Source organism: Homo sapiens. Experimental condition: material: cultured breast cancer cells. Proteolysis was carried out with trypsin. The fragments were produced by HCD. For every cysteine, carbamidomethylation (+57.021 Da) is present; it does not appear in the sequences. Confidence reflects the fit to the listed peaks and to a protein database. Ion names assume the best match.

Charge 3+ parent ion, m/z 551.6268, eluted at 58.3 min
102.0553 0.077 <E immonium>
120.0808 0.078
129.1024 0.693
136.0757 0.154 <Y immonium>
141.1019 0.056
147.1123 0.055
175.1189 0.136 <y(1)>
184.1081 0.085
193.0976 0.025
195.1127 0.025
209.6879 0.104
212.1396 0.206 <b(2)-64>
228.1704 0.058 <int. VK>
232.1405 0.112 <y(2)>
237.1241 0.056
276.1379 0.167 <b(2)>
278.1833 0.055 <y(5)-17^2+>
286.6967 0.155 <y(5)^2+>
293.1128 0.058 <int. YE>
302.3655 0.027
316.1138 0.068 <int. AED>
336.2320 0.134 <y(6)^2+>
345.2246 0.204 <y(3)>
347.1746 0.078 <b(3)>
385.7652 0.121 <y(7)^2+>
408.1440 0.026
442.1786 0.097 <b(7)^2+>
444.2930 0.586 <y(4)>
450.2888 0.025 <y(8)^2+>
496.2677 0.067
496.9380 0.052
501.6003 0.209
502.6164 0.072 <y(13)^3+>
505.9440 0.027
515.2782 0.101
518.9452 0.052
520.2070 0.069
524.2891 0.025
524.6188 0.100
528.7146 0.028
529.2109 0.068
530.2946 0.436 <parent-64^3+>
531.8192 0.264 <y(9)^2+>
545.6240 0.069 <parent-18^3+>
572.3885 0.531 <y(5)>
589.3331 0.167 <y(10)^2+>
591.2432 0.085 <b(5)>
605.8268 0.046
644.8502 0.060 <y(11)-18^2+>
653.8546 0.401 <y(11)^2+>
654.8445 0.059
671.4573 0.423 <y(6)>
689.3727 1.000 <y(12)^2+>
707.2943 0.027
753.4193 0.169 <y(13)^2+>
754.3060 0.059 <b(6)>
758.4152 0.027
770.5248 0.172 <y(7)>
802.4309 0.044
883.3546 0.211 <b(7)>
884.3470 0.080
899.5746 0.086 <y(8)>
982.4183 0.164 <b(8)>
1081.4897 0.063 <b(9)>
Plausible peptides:
1. M(ox)KAEDYEVVKVIGR [99%]
Mods: oxidation on M1 | Molecular formula: C72H121N19O23S | Error: -1.1 ppm